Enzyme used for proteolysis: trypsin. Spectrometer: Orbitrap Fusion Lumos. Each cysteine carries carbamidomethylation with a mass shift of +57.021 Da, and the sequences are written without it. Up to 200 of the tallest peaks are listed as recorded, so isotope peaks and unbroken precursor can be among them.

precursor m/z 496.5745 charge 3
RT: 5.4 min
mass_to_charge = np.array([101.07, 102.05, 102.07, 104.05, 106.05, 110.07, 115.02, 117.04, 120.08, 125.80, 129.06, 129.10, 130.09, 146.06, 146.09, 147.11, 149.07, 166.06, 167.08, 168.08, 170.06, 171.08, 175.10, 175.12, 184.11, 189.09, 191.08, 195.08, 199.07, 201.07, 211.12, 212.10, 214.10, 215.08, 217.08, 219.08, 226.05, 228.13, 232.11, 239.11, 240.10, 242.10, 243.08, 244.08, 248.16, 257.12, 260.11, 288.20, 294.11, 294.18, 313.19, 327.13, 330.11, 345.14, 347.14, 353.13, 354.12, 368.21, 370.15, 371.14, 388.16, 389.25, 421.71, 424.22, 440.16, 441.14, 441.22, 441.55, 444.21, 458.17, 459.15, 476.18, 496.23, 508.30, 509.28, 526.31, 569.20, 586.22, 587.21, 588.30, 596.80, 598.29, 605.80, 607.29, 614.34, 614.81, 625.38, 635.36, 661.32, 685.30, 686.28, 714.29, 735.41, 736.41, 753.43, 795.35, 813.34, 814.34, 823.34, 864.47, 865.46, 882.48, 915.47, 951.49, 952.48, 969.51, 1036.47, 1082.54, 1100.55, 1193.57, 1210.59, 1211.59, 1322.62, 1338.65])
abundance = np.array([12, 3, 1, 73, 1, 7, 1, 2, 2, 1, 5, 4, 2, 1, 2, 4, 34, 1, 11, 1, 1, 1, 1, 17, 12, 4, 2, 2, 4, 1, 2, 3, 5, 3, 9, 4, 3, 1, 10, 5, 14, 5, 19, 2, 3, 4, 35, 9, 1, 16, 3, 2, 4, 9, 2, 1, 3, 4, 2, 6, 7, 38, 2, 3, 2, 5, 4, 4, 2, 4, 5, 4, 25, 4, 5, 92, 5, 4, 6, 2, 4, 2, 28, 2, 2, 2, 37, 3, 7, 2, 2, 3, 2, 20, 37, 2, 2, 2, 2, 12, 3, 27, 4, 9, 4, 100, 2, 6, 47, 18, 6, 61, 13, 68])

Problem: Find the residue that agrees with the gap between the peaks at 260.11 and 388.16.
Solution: Difference 128.05, in line with glutamine (Q) (residue mass 128.06).

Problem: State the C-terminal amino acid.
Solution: Arginine, i.e. R.

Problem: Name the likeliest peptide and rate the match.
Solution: MQQMSEQVHTLR
ID confidence: confident
Runners-up: -

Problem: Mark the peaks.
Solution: y1 at 175.12 | y2 at 288.20 | y3 at 389.25 | y4 at 526.31 | y5 at 625.38 | y5++ at 313.19 | y6 at 753.43 | y7 at 882.48 | y8 at 969.51 | y9 at 1100.55 | b2 at 260.11 | b3 at 388.16 | y4-H2O at 508.30 | y4-NH3 at 509.28 | y6-NH3 at 736.41 | y6-H2O++ at 368.21 | y7-H2O at 864.47 | y8-H2O at 951.49 | y8-NH3 at 952.48 | y9-H2O at 1082.54 | y10-H2O at 1210.59 | y10-NH3 at 1211.59 | y10-H2O++ at 605.80 | y11-H2O at 1338.65 | b2-H2O at 242.10 | b2-NH3 at 243.08 | b3-H2O at 370.15 | b3-NH3 at 371.14 | a2 at 232.11 | int(SE-CO) at 189.09 | int(MS-CO) at 191.08 | int(SE-H2O) at 199.07 | int(MS-H2O) at 201.07 | int(HT-CO) at 211.12 | int(SE) at 217.08 | int(MS) at 219.08 | int(QV) at 228.13 | int(HT) at 239.11 | int(QQ) at 257.12 | int(SEQ-H2O) at 327.13 | int(SEQ) at 345.14 | int(QMS) at 347.14 | int(SEQV) at 444.21 | int(QMSE) at 476.18 | immonium Q at 101.07 | immonium E at 102.05 | immonium M at 104.05 | immonium H at 110.07 | immonium Q M+1 at 102.07 | b2-NH3 M+1 at 244.08